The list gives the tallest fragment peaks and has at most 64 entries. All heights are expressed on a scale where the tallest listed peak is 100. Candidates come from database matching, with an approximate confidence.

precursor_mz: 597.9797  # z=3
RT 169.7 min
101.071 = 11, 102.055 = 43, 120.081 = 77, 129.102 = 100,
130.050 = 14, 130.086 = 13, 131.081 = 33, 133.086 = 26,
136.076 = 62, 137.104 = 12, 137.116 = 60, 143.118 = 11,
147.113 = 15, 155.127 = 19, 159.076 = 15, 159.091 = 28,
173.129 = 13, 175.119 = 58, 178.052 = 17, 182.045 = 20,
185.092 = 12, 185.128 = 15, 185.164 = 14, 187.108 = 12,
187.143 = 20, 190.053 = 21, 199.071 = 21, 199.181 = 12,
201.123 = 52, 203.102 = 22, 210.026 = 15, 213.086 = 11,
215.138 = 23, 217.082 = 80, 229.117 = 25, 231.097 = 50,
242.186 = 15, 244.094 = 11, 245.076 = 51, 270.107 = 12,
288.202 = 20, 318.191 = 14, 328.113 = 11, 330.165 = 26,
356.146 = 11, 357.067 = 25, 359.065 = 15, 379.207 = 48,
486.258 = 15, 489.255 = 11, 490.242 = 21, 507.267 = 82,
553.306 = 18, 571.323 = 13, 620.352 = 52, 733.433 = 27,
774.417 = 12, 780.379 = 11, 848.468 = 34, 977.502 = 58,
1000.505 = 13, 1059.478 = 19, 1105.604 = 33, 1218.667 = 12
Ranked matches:
  DETEVLKEDIIQGFR, probability 99%
Monoisotopic mass: 1790.9050 Da
Bond coverage: 10 of 14
Taxon: Homo sapiens
Order not fixed by the main ion series: D1-E2, T3-V5, G13-F14
Annotation: 101.071 -> immonium Q; 102.055 -> immonium E; 120.081 -> immonium F; 175.119 -> y1; 201.123 -> int(EV-CO); 203.102 -> int(ET-CO); 213.086 -> int(ET-H2O); 217.082 -> a2; 229.117 -> int(EV); 231.097 -> int(ET); 242.186 -> int(LK); 245.076 -> b2; 328.113 -> b3-H2O; 330.165 -> int(TEV); 379.207 -> y3; 486.258 -> int(LKED); 489.255 -> y8²⁺; 490.242 -> y4-NH3; 507.267 -> y4; 553.306 -> y9²⁺; 620.352 -> y5; 733.433 -> y6; 774.417 -> y13²⁺; 848.468 -> y7; 977.502 -> y8; 1059.478 -> b9; 1105.604 -> y9; 1218.667 -> y10

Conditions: The sample originates from Homo sapiens. Sample details: material: breast tumour tissue (FFPE) spiked with super-SILAC mix. Fragmentation was done with HCD.